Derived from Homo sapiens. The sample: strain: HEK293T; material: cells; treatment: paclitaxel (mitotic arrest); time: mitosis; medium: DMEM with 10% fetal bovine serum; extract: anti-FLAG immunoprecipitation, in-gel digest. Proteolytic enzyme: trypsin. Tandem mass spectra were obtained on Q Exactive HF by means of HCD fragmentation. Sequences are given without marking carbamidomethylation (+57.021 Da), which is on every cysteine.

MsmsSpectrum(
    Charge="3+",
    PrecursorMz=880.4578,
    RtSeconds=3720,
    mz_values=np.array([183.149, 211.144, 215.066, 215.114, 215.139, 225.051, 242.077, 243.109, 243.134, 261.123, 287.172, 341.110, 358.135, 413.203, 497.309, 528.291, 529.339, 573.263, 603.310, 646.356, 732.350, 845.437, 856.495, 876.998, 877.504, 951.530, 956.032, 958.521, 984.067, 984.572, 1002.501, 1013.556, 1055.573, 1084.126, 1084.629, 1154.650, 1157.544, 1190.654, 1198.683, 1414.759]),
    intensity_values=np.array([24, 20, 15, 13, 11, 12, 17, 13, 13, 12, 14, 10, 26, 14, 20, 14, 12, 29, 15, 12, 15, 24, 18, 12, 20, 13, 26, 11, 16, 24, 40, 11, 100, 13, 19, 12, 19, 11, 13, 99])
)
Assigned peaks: -
Top candidate: none found
Observed mass: 2638.352 Da